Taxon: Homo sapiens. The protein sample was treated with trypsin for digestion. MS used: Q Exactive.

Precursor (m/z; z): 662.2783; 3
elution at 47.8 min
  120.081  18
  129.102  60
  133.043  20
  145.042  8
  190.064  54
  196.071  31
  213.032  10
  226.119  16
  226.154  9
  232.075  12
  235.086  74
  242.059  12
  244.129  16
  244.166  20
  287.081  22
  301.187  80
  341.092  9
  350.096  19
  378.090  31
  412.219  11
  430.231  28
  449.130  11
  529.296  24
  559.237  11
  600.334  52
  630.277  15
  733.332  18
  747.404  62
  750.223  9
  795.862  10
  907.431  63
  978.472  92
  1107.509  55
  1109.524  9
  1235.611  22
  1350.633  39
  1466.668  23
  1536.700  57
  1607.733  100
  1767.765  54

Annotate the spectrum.
- y2 +PK, 244.166
- y3 +G, 301.187
- y4 +E, 430.231
- y5 +V, 529.296
- y6 +A, 600.334
- y7 +F, 747.404
- y8 +C(+57.02), 907.431
- y9 +A, 978.472
- y10 +E, 1107.509
- y11 +K, 1235.611
- y12 +D, 1350.633
- y13++ +D, 733.332
- y14 +A, 1536.700
- y15 +A, 1607.733
- y16 +C(+57.02), 1767.765
- b2 +(+57.02)-C(+57.02)C(+57.02), 378.090
- b3 +A, 449.130
- b6 +ADD, 750.223
- y1-H2O, 129.102
- y2-H2O, 226.154
- y4-H2O, 412.219
- y15-NH3++, 795.862
- a1, 190.064
- a2, 350.096
- int C(+57.02)A, 232.075
- int DK, 244.129
- imm F, 120.081
- imm C(cam), 133.043

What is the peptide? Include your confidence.
* (+57.02)-C(+57.02)C(+57.02)AADDKEAC(+57.02)FAVEGPK (confidence 90%)

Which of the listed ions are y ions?
y2, y3, y4, y5, y6, y7, y8, y9, y10, y11, y12, y13, y14, y15 and y16.